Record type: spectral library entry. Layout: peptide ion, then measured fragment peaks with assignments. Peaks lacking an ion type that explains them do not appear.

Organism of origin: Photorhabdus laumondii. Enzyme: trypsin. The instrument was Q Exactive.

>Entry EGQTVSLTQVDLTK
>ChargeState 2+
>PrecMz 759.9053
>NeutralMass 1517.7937
m/z	Intensität (%)	Zuordnung
129.103	4	y1-H2O
130.087	3	y1-NH3
147.113	8	y1
169.061	8	b2-H2O
173.129	6	int TV-CO
183.113	2	int TV-H2O
186.088	13	int GQ
187.072	2	b2
201.124	8	int TV
212.104	6	int QT-H2O
229.119	2	int DL
230.114	6	int QT
248.161	8	y2
287.135	5	a3
297.120	23	b3-H2O
312.156	5	int DLT-H2O
315.130	16	b3
329.183	2	int QTV
330.167	2	int DLT
343.163	4	int QVD
361.244	7	y3
386.206	3	int GQTV
398.167	33	b4-H2O
416.177	10	b4
430.230	3	int SLTQ
444.209	3	int TQVD
476.272	18	y4
487.254	3	a5
497.236	13	b5-H2O
515.244	3	b5
575.342	9	y5
584.266	3	b6-H2O
657.871	4	y12-H2O++
658.361	3	y12-NH3++
686.380	4	y6-NH3
697.354	1	b7-H2O
703.400	9	y6
750.899	2	p-H2O++
804.447	30	y7
917.531	17	y8
986.552	6	y9-H2O
1004.563	100	y9
1103.632	24	y10
1186.671	3	y11-H2O
1204.680	22	y11
//
P(correct): 0.99

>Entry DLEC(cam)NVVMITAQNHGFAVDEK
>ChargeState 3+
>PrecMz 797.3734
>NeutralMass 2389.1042
m/z	Intensität (%)	Zuordnung
186.124	6	int NV-CO
187.144	41	int IT-CO
201.124	100	a2
203.121	5	int VM-CO
214.119	6	int NV
215.139	26	int IT
229.118	44	b2
231.116	11	int VM
243.134	16	int LE
258.145	18	y2-H2O
272.070	6	int EC(cam)-H2O
275.081	14	int C(cam)N
276.156	28	y2
290.082	10	int EC(cam)
313.188	7	int NVV
358.161	17	b3
374.149	19	int C(cam)NV
386.113	11	int EC(cam)N-H2O
391.183	18	y3
404.123	7	int EC(cam)N
473.218	7	int C(cam)NVV
490.252	6	y4
503.192	8	int EC(cam)NV
518.190	4	b4
561.290	7	y5
608.293	6	y11++
658.816	23	y12++
708.357	4	y6
714.276	4	b6-NH3
715.362	19	y13++
731.301	14	b6
765.378	17	y7
780.878	35	y14++
821.899	5	y15-NH3++
830.411	48	y15++
879.946	10	y16++
902.438	11	y8
936.967	9	y17++
1000.474	15	b18++
1016.480	14	y9
1017.484	16	y9 13C
1072.497	20	y19-H2O++
1081.504	5	y19++
1127.514	7	y10-NH3
1144.546	9	y10
1215.577	16	y11
1299.605	4	y12-NH3
1316.626	32	y12
1429.708	15	y13
1560.746	16	y14
1659.829	7	y15
//
P(correct): 0.99

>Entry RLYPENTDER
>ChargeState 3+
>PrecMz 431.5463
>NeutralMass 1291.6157
m/z	Intensität (%)	Zuordnung
70.066	100	imm P
74.061	8	imm T
84.045	3	imm E-H2O
86.097	21	imm L/I
87.056	13	imm N
88.040	2	imm D
102.056	2	imm E
112.088	3	imm R-NH3
136.076	18	imm Y
157.109	3	y1-H2O
175.119	11	y1
199.108	4	int PE-CO
227.103	5	int PE
242.198	2	a2
265.659	1	b4++
270.193	14	b2
304.162	33	y2
341.150	1	int PEN
405.261	15	a3
419.189	8	y3
433.256	65	b3
520.235	6	y4
616.267	4	y5-H2O
617.253	5	y5-NH3
631.353	3	a5
634.281	12	y5
659.352	9	b5
745.316	2	y6-H2O
746.298	2	y6-NH3
763.327	1	y6
//
P(correct): 0.99